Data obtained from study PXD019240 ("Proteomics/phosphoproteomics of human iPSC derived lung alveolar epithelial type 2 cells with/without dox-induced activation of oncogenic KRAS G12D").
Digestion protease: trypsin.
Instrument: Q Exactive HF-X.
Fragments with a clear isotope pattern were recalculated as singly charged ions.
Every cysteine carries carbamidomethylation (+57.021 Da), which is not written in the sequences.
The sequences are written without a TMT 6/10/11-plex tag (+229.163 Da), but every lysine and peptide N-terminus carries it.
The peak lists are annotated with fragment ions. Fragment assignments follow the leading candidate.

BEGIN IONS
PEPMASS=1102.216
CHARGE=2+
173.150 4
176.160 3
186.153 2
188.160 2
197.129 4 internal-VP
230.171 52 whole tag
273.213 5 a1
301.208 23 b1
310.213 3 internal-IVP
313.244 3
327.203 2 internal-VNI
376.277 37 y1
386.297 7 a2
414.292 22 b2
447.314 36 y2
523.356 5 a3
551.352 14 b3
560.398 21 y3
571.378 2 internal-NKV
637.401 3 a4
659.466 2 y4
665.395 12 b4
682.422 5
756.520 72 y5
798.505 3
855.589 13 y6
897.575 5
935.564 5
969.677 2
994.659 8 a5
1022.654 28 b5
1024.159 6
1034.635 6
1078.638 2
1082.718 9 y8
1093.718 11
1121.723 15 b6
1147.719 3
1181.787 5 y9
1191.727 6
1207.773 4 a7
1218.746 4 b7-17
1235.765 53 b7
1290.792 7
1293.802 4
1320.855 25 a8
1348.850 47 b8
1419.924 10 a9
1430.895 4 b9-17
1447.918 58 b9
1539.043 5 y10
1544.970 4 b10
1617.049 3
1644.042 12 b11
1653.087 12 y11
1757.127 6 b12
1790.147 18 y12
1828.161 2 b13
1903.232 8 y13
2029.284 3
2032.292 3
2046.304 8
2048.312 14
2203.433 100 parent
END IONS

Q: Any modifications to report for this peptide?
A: The answer is no.

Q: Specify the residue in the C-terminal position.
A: Lysine (K)

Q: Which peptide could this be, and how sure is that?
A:
  AIHNKVNIVPVIAK: 99%

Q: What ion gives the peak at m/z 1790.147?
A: The ion y12 gives the peak at m/z 1790.147; it corresponds to the last 12 residues (HNKVNIVPVIAK), charge 1+.

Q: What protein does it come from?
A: Septin-2 (SEPTIN2, Q15019), residues 170 to 183.

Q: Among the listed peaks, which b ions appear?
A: b1, b2, b3, b4, b5, b6, b7, b8, b9, b10, b11, b12 and b13.

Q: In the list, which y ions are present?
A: y1, y2, y3, y4, y5, y6, y8, y9, y10, y11, y12 and y13.